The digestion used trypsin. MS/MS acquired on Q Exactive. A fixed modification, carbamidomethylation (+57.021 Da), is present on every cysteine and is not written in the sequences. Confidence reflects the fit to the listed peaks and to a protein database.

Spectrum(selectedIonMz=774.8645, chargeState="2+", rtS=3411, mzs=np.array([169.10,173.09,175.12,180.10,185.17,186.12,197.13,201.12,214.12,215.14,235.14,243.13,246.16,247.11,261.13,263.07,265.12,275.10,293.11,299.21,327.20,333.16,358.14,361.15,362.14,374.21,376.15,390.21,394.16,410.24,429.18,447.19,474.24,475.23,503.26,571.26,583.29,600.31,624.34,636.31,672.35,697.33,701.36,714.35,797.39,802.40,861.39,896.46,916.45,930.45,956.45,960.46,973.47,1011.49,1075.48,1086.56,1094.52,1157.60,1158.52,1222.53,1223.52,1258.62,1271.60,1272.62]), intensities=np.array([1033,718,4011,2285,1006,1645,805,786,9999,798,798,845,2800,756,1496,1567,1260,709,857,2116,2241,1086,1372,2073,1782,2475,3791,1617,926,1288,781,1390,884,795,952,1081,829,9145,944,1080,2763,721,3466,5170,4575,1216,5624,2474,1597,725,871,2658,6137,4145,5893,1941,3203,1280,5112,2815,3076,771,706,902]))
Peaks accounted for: y1 at 175.12, y2 at 246.16, y3 at 374.21, y4 at 503.26, y5 at 600.31, y6 at 714.35, y7 at 861.39, y8 at 960.46, y9 at 1075.48, y10 at 1222.53, b3 at 214.12, b4 at 327.20, b5 at 474.24, y5-NH3 at 583.29, y6-NH3 at 697.33, y7-CH4SO at 797.39, y8-CH4SO at 896.46, y9-CH4SO at 1011.49, y10-CH4SO at 1158.52, y11-CH4SO at 1271.60, b5-CH4SO at 410.24, b6-H2O at 571.26, b7-CH4SO at 624.34, a3 at 186.12, a4 at 299.21, int VM[+15.9949] at 247.11, int IM[+15.9949] at 261.13, int M[+15.9949]D at 263.07, int VM[+15.9949]N at 361.15, int M[+15.9949]DV at 362.14, int IM[+15.9949]D at 376.15, int VIM[+15.9949]D at 475.23
Assignment: GGVIM[+15.9949]DVM[+15.9949]NPEQAR
Match confidence: 99%
Modified residues: oxidation on M5 and oxidation on M8
Molecular formula: C62H105N19O23S2
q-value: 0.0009
Precursor neutral mass: 1547.714 Da
Order taken from the database: G1-V3